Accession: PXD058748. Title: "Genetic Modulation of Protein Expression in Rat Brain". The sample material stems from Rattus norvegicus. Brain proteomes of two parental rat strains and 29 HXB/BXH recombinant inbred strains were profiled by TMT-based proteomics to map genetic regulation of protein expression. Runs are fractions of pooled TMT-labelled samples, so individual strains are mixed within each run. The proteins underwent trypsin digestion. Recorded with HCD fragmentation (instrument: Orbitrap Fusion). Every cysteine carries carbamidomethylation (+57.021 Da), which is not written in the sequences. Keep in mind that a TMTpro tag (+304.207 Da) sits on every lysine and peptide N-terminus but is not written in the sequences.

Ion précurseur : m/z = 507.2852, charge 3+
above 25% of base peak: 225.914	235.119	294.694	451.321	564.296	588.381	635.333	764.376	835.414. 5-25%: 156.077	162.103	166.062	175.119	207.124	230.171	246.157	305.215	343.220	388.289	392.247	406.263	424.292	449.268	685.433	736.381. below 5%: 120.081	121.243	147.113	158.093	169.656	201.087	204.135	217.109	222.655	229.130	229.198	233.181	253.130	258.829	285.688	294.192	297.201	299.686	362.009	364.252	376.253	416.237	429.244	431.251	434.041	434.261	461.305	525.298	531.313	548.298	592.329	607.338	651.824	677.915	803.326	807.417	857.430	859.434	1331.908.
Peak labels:
451.321 y1
588.381 y2
294.694 y2^2+
685.433 y3
343.220 y3^2+
392.247 b1
449.268 b2
564.296 b3
635.333 b4
764.376 b5
835.414 b6
364.252 a1
607.338 a4
736.381 a5
807.417 a6
201.087 AE internal
207.124 PH-28 internal
235.119 PH internal
305.215 whole tag
Proposed peptides: {"SGDAEAPHK": "near certain, 99%"}
Formula: C53[13C]14H108N14[15N]4O21; Matched intensity: 72%; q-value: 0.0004; Protein: BAG family molecular chaperone regulator 3 (Bag3, A6IA08); Residues: 412-420; Residues whose order the peaks leave open: none